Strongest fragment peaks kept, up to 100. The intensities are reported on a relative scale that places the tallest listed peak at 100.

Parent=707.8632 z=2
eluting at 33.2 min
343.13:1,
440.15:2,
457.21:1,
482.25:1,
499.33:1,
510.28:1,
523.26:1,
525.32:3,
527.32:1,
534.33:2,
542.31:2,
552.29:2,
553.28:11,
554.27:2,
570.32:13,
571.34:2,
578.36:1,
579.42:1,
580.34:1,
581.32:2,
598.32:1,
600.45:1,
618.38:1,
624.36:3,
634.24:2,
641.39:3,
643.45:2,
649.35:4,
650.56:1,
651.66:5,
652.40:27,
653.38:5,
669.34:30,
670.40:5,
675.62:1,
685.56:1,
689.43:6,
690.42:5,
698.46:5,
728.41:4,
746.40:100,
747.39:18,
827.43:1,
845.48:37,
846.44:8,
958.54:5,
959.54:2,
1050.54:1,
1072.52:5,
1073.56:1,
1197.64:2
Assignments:
ion	m/z
b5-NH3	440.15
y6	534.33
a6	542.31
b6-NH3	553.28
b6-NH3 iso1	554.27
b6	570.32
b6 iso1	571.34
a7	641.39
y7	649.35
b7-NH3	652.40
b7-NH3 iso1	653.38
b7	669.34
b7 iso1	670.40
y8-H2O	728.41
y8	746.40
y8 iso1	747.39
y9	845.48
y9 iso1	846.44
y10	958.54
y10 iso1	959.54
y11	1072.52
y11 iso1	1073.56
b13	1197.64
Suggested sequence: AAAENIVPN(deam)STGAAK - probable
Formula: C59H99N17O23 | Measured neutral mass: 1413.712 Da

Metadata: The protein sample was treated with trypsin for digestion. Data were collected with CID fragmentation on LTQ Orbitrap Velos. Expect fragment mass errors of up to 0.5 m/z.